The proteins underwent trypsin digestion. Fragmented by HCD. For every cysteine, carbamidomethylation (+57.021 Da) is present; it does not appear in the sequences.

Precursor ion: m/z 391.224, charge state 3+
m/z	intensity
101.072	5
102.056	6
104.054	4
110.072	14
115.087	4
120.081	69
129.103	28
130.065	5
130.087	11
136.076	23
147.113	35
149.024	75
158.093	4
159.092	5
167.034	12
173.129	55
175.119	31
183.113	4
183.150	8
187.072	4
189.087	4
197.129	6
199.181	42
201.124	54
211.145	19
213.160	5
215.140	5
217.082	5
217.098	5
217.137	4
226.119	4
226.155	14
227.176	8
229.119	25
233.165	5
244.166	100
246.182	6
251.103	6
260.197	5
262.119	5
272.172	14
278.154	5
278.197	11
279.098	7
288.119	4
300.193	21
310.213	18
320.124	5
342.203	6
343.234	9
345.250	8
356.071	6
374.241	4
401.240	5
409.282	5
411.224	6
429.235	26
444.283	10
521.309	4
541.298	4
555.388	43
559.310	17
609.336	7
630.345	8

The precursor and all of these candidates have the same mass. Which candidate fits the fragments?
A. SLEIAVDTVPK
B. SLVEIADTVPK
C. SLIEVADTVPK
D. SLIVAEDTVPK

Candidate B. Matched b and y ions: 6 for A, 9 for B, 7 for C and 6 for D.

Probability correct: 0.99
Fragment matches: 102.056 is imm. E; 129.103 is y1-H2O; 130.087 is y1-NH3; 147.113 is y1; 173.129 is a2; 183.113 is b2-H2O; 201.124 is b2; 226.155 is y2-H2O; 244.166 is y2; 288.119 is int(ADT); 300.193 is b3; 342.203 is int(LVE); 343.234 is y3; 401.240 is a4; 411.224 is b4-H2O; 429.235 is b4; 444.283 is y4; 541.298 is y5-H2O; 559.310 is y5; 630.345 is y6